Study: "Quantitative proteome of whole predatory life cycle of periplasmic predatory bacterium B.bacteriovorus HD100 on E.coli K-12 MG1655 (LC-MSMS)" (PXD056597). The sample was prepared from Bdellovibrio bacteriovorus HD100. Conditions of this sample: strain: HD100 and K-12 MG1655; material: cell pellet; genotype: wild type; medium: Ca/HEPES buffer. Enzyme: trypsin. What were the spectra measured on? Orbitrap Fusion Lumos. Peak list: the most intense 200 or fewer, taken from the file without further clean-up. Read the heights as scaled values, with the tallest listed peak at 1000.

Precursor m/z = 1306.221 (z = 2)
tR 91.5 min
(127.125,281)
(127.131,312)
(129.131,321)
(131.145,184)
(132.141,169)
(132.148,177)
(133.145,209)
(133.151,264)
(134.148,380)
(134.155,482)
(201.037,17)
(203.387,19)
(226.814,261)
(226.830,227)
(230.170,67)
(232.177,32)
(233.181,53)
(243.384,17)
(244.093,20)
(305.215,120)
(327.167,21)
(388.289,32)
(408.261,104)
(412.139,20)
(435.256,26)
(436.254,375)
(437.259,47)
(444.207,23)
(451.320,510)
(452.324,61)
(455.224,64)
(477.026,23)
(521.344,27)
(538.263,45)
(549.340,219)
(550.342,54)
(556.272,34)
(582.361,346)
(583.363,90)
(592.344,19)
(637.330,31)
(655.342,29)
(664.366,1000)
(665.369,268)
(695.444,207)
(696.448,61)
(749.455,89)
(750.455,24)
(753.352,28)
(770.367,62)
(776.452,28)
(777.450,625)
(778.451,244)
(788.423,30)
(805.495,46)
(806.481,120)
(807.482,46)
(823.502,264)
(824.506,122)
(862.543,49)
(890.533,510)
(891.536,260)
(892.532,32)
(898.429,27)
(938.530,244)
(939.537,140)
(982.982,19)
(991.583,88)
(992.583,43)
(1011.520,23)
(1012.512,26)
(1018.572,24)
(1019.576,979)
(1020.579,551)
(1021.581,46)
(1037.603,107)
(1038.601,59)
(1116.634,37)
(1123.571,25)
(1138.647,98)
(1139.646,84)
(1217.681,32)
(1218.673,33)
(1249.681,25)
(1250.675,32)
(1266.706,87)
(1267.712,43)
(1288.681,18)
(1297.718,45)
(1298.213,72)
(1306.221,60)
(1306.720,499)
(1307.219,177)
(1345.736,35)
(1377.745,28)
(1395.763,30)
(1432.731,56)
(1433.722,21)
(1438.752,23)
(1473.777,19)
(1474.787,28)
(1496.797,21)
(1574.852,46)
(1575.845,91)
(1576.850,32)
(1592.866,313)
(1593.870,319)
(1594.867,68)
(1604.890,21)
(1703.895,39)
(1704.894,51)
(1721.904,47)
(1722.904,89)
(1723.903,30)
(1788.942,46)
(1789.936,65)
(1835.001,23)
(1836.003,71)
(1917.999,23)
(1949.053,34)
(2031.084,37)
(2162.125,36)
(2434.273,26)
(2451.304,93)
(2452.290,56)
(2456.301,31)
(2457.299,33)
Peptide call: [TMTpro]-MLDILEPTQQTVDQLMK[TMTpro]
P(correct): 0.99
Not ruled out: none found
Monoisotopic mass: 2610.4258 Da | Intensity explained: 84% | From protein: Small ribosomal subunit protein uS10 (rpsJ, Q6MJ14) | Taxon: Bdellovibrio bacteriovorus | Precursor neutral mass: 2610.427 Da | Residues whose order the peaks leave open: none
Peak labels: 127.13 reporter | 127.13 reporter | 129.13 reporter | 131.15 reporter | 132.14 reporter | 132.15 reporter | 133.15 reporter | 133.15 reporter | 134.15 reporter | 134.16 reporter | 244.09 int(DQ) | 305.22 whole tag | 327.17 int(PTQ) | 408.26 a1+ | 436.25 b1+ | 437.26 b1+ iso1 | 444.21 int(QTVD) | 451.32 y1+ | 452.32 y1+ iso1 | 455.22 int(PTQQ) | 521.34 a2+ | 549.34 b2+ | 550.34 b2+ iso1 | 556.27 int(PTQQT) | 582.36 y2+ | 583.36 y2+ iso1 | 655.34 int(PTQQTV) | 664.37 b3+ | 665.37 b3+ iso1 | 695.44 y3+ | 696.45 y3+ iso1 | 749.46 a4+ | 750.46 a4+ iso1 | 777.45 b4+ | 778.45 b4+ iso1 | 788.42 y11-NH3++ | 805.50 y4-H2O+ | 806.48 y4-NH3+ | 807.48 y4-NH3+ iso1 | 823.50 y4+ | 824.51 y4+ iso1 | 862.54 a5+ | 890.53 b5+ | 891.54 b5+ iso1 | 892.53 b5+ iso2 | 938.53 y5+ | 939.54 y5+ iso1 | 991.58 a6+ | 992.58 a6+ iso1 | 1019.58 b6+ | 1020.58 b6+ iso1 | 1021.58 b6+ iso2 | 1037.60 y6+ | 1038.60 y6+ iso1 | 1116.63 b7+ | 1138.65 y7+ | 1139.65 y7+ iso1 | 1217.68 b8+ | 1249.68 y8-NH3+ | 1250.68 y8-NH3+ iso1 | 1266.71 y8+ | 1267.71 y8+ iso1 | 1297.72 parent-NH3++ | 1298.21 parent-NH3++ iso1 | 1306.22 parent++ | 1345.74 b9+ | 1377.75 y9-NH3+ | 1574.85 b11+ | 1575.85 y11-NH3+ | 1576.85 y11-NH3+ iso1 | 1592.87 y11+ | 1593.87 y11+ iso1 | 1594.87 y11+ iso2 | 1703.90 y12-H2O+ | 1704.89 y12-NH3+ | 1721.90 y12+ | 1722.90 y12+ iso1 | 1723.90 y12+ iso2 | 1788.94 b13+ | 1789.94 b13+ iso1 | 1835.00 y13+